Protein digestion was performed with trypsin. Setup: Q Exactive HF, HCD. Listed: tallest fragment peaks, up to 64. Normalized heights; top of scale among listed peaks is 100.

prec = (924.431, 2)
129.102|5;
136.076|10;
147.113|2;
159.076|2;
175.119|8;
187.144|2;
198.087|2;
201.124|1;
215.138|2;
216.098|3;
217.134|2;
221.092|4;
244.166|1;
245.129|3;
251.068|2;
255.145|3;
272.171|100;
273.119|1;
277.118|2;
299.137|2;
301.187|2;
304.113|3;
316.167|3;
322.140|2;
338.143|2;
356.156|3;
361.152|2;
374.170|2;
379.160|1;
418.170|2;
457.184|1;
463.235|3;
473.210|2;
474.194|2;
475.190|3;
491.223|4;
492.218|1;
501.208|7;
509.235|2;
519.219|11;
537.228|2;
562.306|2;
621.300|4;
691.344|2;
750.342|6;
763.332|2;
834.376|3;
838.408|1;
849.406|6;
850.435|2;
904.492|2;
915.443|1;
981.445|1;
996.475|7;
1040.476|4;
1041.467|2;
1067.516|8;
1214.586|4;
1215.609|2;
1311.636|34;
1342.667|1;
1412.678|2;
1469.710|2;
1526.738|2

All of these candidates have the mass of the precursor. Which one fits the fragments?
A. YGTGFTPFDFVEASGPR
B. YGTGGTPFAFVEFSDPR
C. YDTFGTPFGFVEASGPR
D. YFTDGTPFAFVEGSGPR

B, peptide YGTGGTPFAFVEFSDPR. The b and y ion matches total 7 for A, 16 for B, 2 for C and 2 for D.

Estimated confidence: confident, 99%
Fragment annotation:
136.076,immonium Y
159.076,int GT
175.119,y(1)
198.087,int GTG-H2O
216.098,int GTG
217.134,int PF-CO
221.092,b(2)
245.129,int PF
255.145,y(2)-NH3
272.171,y(2)
273.119,int GTGG
277.118,int EF
316.167,int PFA
322.140,b(3)
361.152,b(4)-H2O
379.160,b(4)
418.170,b(5)-H2O
463.235,int PFAF
509.235,a(6)
519.219,b(6)-H2O
537.228,b(6)
562.306,int PFAFV
621.300,y(5)
691.344,int PFAFVE
750.342,y(6)
763.332,b(8)-H2O
834.376,b(9)-H2O
849.406,y(7)
981.445,b(10)-H2O
996.475,y(8)
1067.516,y(9)
1214.586,y(10)
1311.636,y(11)
1412.678,y(12)
1469.710,y(13)
1526.738,y(14)